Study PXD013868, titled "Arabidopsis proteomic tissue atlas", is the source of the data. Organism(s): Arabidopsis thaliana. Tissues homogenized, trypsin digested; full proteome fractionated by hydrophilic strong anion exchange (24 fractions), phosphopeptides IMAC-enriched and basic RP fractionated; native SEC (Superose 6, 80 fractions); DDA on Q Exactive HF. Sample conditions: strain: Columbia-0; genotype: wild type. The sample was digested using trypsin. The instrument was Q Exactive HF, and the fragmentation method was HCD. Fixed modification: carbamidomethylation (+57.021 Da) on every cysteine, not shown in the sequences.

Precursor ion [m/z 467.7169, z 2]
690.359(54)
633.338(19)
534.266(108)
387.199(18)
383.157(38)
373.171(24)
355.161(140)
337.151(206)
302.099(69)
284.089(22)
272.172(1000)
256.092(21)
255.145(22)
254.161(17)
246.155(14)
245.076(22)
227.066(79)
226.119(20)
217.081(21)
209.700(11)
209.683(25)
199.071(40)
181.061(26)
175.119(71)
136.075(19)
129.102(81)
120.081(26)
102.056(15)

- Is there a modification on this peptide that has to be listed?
  Negative.

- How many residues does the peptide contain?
  The peptide is 8 residues long.

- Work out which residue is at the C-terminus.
  The residue is arginine (R).

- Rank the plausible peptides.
  EDGVFDPR
Confidence: firm, 99%

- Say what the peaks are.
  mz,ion
102.056,a1
120.081,immonium F
175.119,y1
217.081,a2
227.066,b2-H2O
245.076,b2
254.161,y2-H2O
255.145,y2-NH3
272.172,y2
284.089,b3-H2O
302.099,b3
383.157,b4-H2O
387.199,y3
534.266,y4
633.338,y5
690.359,y6

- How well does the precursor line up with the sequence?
  Using the theoretical m/z of 467.7169, one obtains an error of 0.0 ppm.

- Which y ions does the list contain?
  y1, y2, y3, y4, y5 and y6.

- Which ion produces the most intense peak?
  m/z 272.172 represents y2, namely the last 2 residues (PR), charge 1+.

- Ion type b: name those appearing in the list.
  b2 and b3.